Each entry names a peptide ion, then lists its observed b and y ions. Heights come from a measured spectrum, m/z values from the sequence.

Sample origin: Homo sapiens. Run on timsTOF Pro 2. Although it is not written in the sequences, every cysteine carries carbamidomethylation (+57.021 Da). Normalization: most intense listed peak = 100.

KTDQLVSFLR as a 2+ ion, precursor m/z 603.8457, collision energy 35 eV
230.150 81 b2
345.177 50 b3
473.235 73 b4
522.303 100 y4
586.320 77 b5
621.372 33 y5
685.388 27 b6
734.456 90 y6
862.515 64 y7
977.541 80 y8
1032.572 49 b9
1078.589 21 y9

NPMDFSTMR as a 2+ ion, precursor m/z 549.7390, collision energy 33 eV
343.143 23 b3
407.207 6 y3
458.170 21 b4
494.239 24 y4
605.239 30 b5
641.308 31 y5
756.334 100 y6
887.375 28 y7
984.428 21 y8

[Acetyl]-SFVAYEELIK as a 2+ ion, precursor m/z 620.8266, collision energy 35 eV
260.197 63 y2
277.118 25 b2
373.281 19 y3
376.187 59 b3
447.224 13 b4
502.324 59 y4
610.287 21 b5
631.366 90 y5
739.330 41 b6
794.429 76 y6
865.467 100 y7
868.372 21 b7
964.535 34 y8

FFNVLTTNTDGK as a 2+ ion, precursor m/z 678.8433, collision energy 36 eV
204.134 53 y2
295.144 100 b2
319.161 48 y3
409.187 81 b3
420.209 55 y4
508.255 30 b4
534.252 34 y5
621.340 29 b5
635.299 30 y6
736.347 29 y7
849.431 59 y8
948.500 23 y9
1062.543 25 y10
1209.611 33 y11
1210.574 25 b11

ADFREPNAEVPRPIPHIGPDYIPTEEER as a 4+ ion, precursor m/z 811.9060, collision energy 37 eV
380.677 41 y6++
515.733 38 b9++
624.791 21 y10++
653.302 35 y11++
663.294 39 y5
760.347 100 y6
796.913 26 b14++
873.431 31 y7
913.968 30 b16++
999.021 23 b18++
1030.459 18 b9
1036.495 14 y8
1151.521 10 y9
1186.593 29 b21++
1248.574 47 y10
1305.596 5 y11

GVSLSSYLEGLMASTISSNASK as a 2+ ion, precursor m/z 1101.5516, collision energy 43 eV
531.277 43 b6
593.289 100 y6
807.421 12 y8
894.453 46 y9
936.467 71 b9
1096.530 33 y11
1395.678 59 y14
1395.682 36 b14

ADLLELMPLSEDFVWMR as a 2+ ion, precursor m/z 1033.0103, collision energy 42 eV
300.155 48 b3
306.159 45 y2
413.239 65 b4
492.239 56 y3
542.282 69 b5
591.307 67 y4
655.366 100 b6
738.376 51 y5
786.407 26 b7
883.459 9 b8
982.445 54 y7
1069.477 59 y8
1279.614 62 y10
1410.654 33 y11
1523.739 20 y12